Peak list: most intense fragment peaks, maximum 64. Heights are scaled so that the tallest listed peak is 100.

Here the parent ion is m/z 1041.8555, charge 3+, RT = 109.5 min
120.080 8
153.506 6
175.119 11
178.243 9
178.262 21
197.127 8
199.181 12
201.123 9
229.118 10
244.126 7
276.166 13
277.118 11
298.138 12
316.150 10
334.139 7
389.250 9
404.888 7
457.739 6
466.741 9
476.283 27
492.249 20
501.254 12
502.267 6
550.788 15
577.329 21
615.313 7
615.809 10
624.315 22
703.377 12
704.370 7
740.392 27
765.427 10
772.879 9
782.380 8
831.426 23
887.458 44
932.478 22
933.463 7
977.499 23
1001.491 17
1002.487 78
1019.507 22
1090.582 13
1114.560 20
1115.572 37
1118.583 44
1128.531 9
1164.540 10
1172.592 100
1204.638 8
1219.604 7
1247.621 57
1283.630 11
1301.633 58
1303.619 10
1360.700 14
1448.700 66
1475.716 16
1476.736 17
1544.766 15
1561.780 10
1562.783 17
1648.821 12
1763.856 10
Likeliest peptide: RTLSSSAQTSVEIDSLFEGIDFYTSITR (prob. 99%)
PTMs: none; Molecular formula: C136H215N35O49; Theoretical neutral mass: 3122.5408 Da; Mass error: +1.2 ppm; Bond coverage: 21 of 27; Measured neutral mass: 3122.545 Da; Residues the ladder does not order: R1-A7
Peak annotations:
175.12: y1 +R
276.17: y2 +T
389.25: y3 +I
476.28: y4 +S
577.33: y5 +T
740.39: y6 +Y
887.46: y7 +F
1002.49: y8 +D
1115.57: y9 +I
1172.59: y10 +G
1301.63: y11 +E
1448.70: y12 +F
1561.78: y13 +L
1648.82: y14 +S
1763.86: y15 +D
703.38: b7
831.43: b8 +Q
932.48: b9 +T
466.74: b9++
1019.51: b10 +S
1118.58: b11 +V
1247.62: b12 +E
624.32: b12++
1360.70: b13 +I
1475.72: b14 +D
1283.63: y11-H2O
615.31: b6-NH3
457.74: b9-H2O++
1001.49: b10-H2O
501.25: b10-H2O++
550.79: b11-H2O++
615.81: b12-NH3++
1544.77: b15-H2O
772.88: b15-H2O++
1090.58: a11
201.12: int LS
229.12: int VE
277.12: int FE
298.14: int SVE-H2O
316.15: int SVE
334.14: int FEG
120.08: immonium F
1562.78: y13 13C

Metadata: Experimental condition: organism: Saccharomyces cerevisiae. The proteins had been digested by trypsin. Fragmentation was done with HCD.